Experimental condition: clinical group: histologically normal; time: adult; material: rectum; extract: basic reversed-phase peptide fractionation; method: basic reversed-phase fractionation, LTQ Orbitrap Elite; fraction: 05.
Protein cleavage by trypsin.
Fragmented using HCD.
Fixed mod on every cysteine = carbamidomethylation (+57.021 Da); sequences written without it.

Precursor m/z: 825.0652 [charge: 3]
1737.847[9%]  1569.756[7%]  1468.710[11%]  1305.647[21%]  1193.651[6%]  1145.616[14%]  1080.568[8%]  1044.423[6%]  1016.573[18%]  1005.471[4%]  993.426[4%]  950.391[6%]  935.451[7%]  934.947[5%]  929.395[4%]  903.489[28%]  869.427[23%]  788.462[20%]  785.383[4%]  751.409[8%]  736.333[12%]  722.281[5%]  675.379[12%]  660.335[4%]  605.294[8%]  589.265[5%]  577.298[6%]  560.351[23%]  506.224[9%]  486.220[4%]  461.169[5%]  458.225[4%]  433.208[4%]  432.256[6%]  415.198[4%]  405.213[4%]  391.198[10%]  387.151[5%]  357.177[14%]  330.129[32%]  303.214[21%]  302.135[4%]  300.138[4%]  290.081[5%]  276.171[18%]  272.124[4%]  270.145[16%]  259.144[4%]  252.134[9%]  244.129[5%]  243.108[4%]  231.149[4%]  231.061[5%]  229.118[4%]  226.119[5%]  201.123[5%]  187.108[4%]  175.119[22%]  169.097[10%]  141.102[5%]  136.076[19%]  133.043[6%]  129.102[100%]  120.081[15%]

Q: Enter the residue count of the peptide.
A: It contains 20 residues.

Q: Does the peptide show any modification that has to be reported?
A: The answer is no.

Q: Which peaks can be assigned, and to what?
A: Imm-F at 120.081; Imm-C(cam) at 133.043; Imm-Y at 136.076; PA-CO internal at 141.102; PA internal at 169.097; y1 at 175.119; ID-CO internal at 201.123; ID internal at 229.118; DD internal at 231.061; KD internal at 244.129; PAT-H2O internal at 252.134; b2-NH3 at 259.144; PAT internal at 270.145; b2 at 276.171; CE internal at 290.081; MPA internal at 300.138; y2 at 303.214; DDV internal at 330.129; b3 at 391.198; y3 at 432.256; PATY internal at 433.208; KDDV internal at 458.225; DDVM internal at 461.169; b4 at 506.224; y4 at 560.351; a5 at 577.298; b5 at 605.294; y5 at 675.379; PATYCE internal at 722.281; b6 at 736.333; y12²⁺ at 785.383; y6 at 788.462; y14²⁺ at 869.427; y7 at 903.489; y15²⁺ at 934.947; y15²⁺ 13C at 935.451; b9 at 1005.471; y8 at 1016.573; y9 at 1145.616; y10 at 1305.647; y11 at 1468.710; y12 at 1569.756; y14 at 1737.847

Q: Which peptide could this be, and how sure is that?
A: FKDDVMPATYCEIDLDKEKR
Match probability: 99%
Other possibilities: none close

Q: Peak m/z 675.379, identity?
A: m/z 675.379 is identified as y5, representing the last 5 residues (DKEKR), charge 1+.

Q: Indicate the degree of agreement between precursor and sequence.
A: m/z calculated: 825.0628. Resulting error: +2.9 ppm.

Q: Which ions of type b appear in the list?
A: b2, b3, b4, b5, b6 and b9.